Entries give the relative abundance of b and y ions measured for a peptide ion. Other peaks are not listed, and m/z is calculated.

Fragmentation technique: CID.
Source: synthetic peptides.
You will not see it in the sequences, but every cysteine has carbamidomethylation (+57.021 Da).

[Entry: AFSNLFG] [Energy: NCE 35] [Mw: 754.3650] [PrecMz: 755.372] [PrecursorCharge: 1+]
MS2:
336.192 [2] (y3)
420.188 [9] (b4)
450.235 [5] (y4)
533.272 [76] (b5)
680.340 [100] (b6)

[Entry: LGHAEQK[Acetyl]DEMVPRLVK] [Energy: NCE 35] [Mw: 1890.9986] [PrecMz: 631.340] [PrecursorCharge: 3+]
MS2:
258.187 [2] (y4(2+))
306.713 [7] (y5(2+))
308.172 [14] (b3)
356.247 [5] (y6(2+))
359.265 [2] (y3)
379.209 [7] (b4)
403.711 [5] (b7(2+))
421.768 [10] (y7(2+))
461.225 [12] (b8(2+))
486.289 [24] (y8(2+))
508.251 [10] (b5)
515.366 [5] (y4)
525.746 [31] (b9(2+))
543.802 [12] (y9(2+))
591.266 [21] (b10(2+))
612.419 [100] (y5)
636.310 [2] (b6)
640.801 [2] (b11(2+))
689.327 [5] (b12(2+))
692.884 [5] (y11(2+))
711.488 [14] (y6)
757.406 [45] (y12(2+))
767.378 [7] (b13(2+))
792.924 [81] (y13(2+))
806.416 [10] (b7)
823.920 [10] (b14(2+))
842.528 [14] (y7)
861.454 [12] (y14(2+))
873.454 [43] (b15(2+))
889.965 [7] (y15(2+))
921.442 [17] (b8)
971.571 [5] (y8)
1050.485 [7] (b9)
1086.598 [5] (y9)
1181.526 [5] (b10)
1280.594 [5] (b11)

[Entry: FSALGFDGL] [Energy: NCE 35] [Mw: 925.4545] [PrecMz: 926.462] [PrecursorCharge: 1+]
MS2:
304.150 [2] (y3)
306.145 [2] (b3)
419.229 [6] (b4)
451.219 [7] (y4)
476.250 [12] (b5)
508.240 [27] (y5)
621.324 [59] (y6)
623.319 [44] (b6)
692.361 [60] (y7)
738.346 [100] (b7)
779.393 [7] (y8)
795.367 [29] (b8)

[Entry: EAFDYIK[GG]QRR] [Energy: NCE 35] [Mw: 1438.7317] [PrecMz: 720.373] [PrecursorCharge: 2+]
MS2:
407.754 [1] (y5(2+))
489.286 [100] (y6(2+))
546.799 [4] (y7(2+))
620.333 [2] (y8(2+))
626.246 [1] (b5)
655.852 [27] (y9(2+))
701.417 [1] (y4)
1265.627 [4] (b9)

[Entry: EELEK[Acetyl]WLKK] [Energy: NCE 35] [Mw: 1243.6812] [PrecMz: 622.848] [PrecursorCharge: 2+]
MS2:
259.092 [11] (b2)
275.208 [17] (y2)
372.177 [2] (b3)
372.742 [4] (y5(2+))
388.292 [11] (y3)
429.206 [1] (b6(2+))
437.263 [7] (y6(2+))
493.805 [100] (y7(2+))
501.219 [5] (b4)
549.795 [14] (b8(2+))
558.327 [23] (y8(2+))
574.371 [37] (y4)
671.325 [6] (b5)
744.477 [58] (y5)
857.404 [15] (b6)
873.519 [41] (y6)
970.488 [29] (b7)
986.603 [37] (y7)
1098.583 [14] (b8)

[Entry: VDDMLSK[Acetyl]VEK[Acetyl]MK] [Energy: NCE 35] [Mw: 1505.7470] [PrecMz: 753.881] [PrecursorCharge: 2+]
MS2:
278.153 [7] (y2)
330.130 [10] (b3)
416.199 [1] (b7(2+))
448.259 [30] (y3)
461.170 [4] (b4)
467.257 [2] (y7(2+))
523.799 [2] (y8(2+))
530.255 [4] (b9(2+))
574.254 [31] (b5)
577.301 [60] (y4)
589.320 [4] (y9(2+))
615.308 [2] (b10(2+))
646.833 [12] (y10(2+))
661.286 [8] (b6)
676.370 [51] (y5)
680.828 [4] (b11(2+))
704.347 [3] (y11(2+))
831.392 [24] (b7)
846.475 [29] (y6)
930.460 [30] (b8)
933.507 [100] (y7)
1046.591 [28] (y8)
1059.503 [22] (b9)
1177.632 [4] (y9)
1229.608 [20] (b10)
1292.659 [4] (y10)
1360.649 [23] (b11)

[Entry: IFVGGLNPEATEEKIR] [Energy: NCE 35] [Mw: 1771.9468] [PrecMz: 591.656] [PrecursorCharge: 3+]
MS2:
261.160 [10] (b2)
360.228 [3] (b3)
650.349 [1] (y11(2+))
707.370 [32] (y13(2+))
756.904 [100] (y14(2+))
830.439 [3] (y15(2+))

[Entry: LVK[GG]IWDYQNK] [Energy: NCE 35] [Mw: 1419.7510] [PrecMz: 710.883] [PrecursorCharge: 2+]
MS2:
213.160 [1] (b2)
261.156 [27] (y2)
334.156 [2] (y5(2+))
377.734 [2] (b5(2+))
389.214 [15] (y3)
427.196 [1] (y6(2+))
435.248 [1] (b6(2+))
455.298 [42] (b3)
483.738 [4] (y7(2+))
516.779 [3] (b7(2+))
552.278 [35] (y4)
568.382 [40] (b4)
580.809 [12] (b8(2+))
604.807 [100] (y8(2+))
637.830 [12] (b9(2+))
654.341 [40] (y9(2+))
667.305 [57] (y5)
754.461 [57] (b5)
853.384 [74] (y6)
869.488 [21] (b6)
966.468 [74] (y7)
1032.551 [11] (b7)
1160.610 [15] (b8)
1208.606 [14] (y8)
1274.653 [8] (b9)

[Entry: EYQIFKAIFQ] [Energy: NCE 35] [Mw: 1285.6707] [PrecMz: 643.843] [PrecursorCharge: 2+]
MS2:
293.113 [7] (b2)
294.145 [100] (y2)
407.229 [7] (y3)
421.172 [24] (b3)
433.760 [7] (y7(2+))
478.266 [19] (y4)
497.274 [2] (b8(2+))
497.790 [19] (y8(2+))
534.256 [21] (b4)
570.808 [7] (b9(2+))
579.321 [24] (y9(2+))
606.361 [57] (y5)
681.324 [17] (b5)
753.429 [98] (y6)
809.419 [5] (b6)
866.513 [40] (y7)
880.456 [10] (b7)
993.540 [88] (b8)
994.572 [55] (y8)
1140.609 [29] (b9)

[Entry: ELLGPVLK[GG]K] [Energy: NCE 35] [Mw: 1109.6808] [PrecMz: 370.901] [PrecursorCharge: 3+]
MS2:
147.113 [2] (y1)
243.134 [2] (b2)
251.671 [4] (y3(2+))
349.732 [22] (y5(2+))
378.242 [100] (y6(2+))
389.251 [3] (y2)
434.784 [39] (y7(2+))
502.335 [5] (y3)
601.403 [2] (y4)

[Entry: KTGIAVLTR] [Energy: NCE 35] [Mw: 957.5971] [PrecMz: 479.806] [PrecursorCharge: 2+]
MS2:
175.119 [4] (y1)
230.150 [4] (b2)
244.663 [1] (y4(2+))
276.167 [3] (y2)
336.724 [3] (y6(2+))
389.251 [7] (y3)
400.255 [5] (b4)
415.758 [3] (y8(2+))
471.293 [100] (b5)
488.319 [10] (y4)
559.356 [36] (y5)
570.361 [4] (b6)
672.440 [6] (y6)
683.445 [3] (b7)
729.462 [52] (y7)
784.493 [4] (b8)
830.509 [87] (y8)

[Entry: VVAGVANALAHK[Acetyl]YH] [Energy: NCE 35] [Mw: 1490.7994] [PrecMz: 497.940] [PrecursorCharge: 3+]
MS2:
199.144 [9] (b2)
270.181 [1] (b3)
426.271 [2] (b5)
489.246 [3] (y3)
533.775 [5] (y9(2+))
583.309 [1] (y10(2+))
611.820 [9] (y11(2+))
647.339 [100] (y12(2+))
697.342 [4] (y5)